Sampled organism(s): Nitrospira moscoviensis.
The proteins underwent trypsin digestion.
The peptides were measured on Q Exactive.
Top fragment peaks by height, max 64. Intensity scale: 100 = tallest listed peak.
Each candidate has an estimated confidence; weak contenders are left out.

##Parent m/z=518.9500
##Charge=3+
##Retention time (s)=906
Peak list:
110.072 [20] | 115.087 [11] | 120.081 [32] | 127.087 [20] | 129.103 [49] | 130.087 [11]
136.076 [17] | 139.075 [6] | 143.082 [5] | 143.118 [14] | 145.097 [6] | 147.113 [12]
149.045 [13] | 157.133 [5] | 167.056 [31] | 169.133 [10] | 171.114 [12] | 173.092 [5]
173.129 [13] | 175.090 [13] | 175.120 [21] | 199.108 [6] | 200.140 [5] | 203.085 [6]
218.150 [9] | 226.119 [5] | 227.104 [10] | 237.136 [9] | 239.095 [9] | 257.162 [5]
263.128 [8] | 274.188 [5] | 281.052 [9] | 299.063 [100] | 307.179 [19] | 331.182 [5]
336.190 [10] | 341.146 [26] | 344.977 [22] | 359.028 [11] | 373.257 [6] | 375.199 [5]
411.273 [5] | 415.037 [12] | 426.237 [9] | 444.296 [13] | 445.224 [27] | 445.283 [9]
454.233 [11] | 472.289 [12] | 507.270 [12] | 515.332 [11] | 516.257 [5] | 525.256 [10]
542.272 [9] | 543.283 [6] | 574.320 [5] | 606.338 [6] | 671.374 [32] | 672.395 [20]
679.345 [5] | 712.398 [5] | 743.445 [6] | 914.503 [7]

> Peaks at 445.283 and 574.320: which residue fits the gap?
gap=129.037; residue=glutamate (E); residue mass=129.043

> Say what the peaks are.
129.103 -> y_1-18; 130.087 -> y_1-17; 147.113 -> y_1; 175.090 -> a_2; 200.140 -> y_2-18; 203.085 -> b_2; 218.150 -> y_2; 263.128 -> b_5-17^2; 331.182 -> b_3; 336.190 -> y_6^2; 341.146 -> internal-PEN; 445.224 -> b_4; 445.283 -> y_4; 454.233 -> internal-PENI; 525.256 -> b_5-17; 542.272 -> b_5; 574.320 -> y_5; 671.374 -> y_6; 914.503 -> y_9

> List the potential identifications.
AMKNPVAATPENIAK (prob. 99%)

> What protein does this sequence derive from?
Putative Monoheme cytochrome c (NITMOv2_3685, A0A0K2GHH6), residues 44 to 58.